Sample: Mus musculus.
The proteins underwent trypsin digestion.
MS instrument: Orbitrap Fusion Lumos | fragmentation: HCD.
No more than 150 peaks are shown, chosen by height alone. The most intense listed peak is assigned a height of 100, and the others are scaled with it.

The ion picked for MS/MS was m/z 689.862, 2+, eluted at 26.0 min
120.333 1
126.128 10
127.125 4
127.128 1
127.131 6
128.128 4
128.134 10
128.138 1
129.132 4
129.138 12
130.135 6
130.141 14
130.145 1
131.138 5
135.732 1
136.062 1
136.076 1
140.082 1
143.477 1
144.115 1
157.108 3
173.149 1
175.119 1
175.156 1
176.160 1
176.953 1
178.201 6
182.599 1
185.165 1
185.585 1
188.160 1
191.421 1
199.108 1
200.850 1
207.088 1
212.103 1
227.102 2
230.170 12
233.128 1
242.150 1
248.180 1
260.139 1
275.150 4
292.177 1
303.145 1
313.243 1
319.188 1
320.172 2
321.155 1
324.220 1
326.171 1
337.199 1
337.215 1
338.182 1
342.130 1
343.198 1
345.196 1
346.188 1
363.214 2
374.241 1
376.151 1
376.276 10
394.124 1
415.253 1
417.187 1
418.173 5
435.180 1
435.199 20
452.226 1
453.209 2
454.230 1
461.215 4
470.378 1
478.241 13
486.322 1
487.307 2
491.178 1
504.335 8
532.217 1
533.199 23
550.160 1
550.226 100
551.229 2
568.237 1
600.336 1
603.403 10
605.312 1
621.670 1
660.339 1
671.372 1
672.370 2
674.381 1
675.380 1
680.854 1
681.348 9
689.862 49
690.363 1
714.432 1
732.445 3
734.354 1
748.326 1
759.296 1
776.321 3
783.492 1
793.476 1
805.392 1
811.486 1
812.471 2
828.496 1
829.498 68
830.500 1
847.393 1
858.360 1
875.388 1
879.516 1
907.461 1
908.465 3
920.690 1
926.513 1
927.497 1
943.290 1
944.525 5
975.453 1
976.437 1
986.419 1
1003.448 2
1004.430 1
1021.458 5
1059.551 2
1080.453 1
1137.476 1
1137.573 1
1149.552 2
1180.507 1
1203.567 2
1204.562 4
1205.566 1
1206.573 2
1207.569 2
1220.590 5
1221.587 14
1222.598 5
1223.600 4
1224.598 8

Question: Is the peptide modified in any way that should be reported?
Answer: The answer is yes: a TMT 6/10/11-plex tag on K9.

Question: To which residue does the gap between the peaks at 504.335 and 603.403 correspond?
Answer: Here the gap is 99.068, a match for valine (V) with its residue mass of 99.068.

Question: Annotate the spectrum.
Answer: 376.276 is y1, 504.335 is y2, 603.403 is y3, 732.445 is y4, 829.498 is y5, 415.253 is y5^2, 944.525 is y6, 1059.551 is y7, 320.172 is b2, 435.199 is b3, 550.226 is b4, 776.321 is b6, 875.388 is b7, 1003.448 is b8, 486.322 is y2-18, 487.307 is y2-17, 714.432 is y4-18, 811.486 is y5-18, 812.471 is y5-17, 926.513 is y6-18, 927.497 is y6-17, 303.145 is b2-17, 417.187 is b3-18, 418.173 is b3-17, 532.217 is b4-18, 533.199 is b4-17, 759.296 is b6-17, 858.360 is b7-17, 986.419 is b8-17, 292.177 is a2, 748.326 is a6, 847.393 is a7, 975.453 is a8, 680.854 is p-18^2, 681.348 is p-17^2, 689.862 is p^2, 199.108 is internal PE-28, 227.102 is internal PE, 326.171 is internal PEV, 342.130 is internal DPE, 394.124 is internal YDD, 454.230 is internal PEVQ, 491.178 is internal YDDP, 136.076 is immonium Y, 230.170 is intact tag, 126.128 is reporter ion, 127.125 is reporter ion, 127.128 is reporter ion, 127.131 is reporter ion, 128.128 is reporter ion, 128.134 is reporter ion, 128.138 is reporter ion, 129.132 is reporter ion, 129.138 is reporter ion, 130.135 is reporter ion, 130.141 is reporter ion, 130.145 is reporter ion, 131.138 is reporter ion, 551.229 is b4+i, 690.363 is p^2+i, 830.500 is y5+i

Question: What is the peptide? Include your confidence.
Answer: RYDDPEVQK[+229.1629]
Certainty: near certain, 99%
Other candidates: none

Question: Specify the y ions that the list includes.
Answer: y1, y2, y3, y4, y5, y6 and y7.

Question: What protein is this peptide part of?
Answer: Stress-70 protein, mitochondrial (Hspa9, P38647), residues 127 to 135.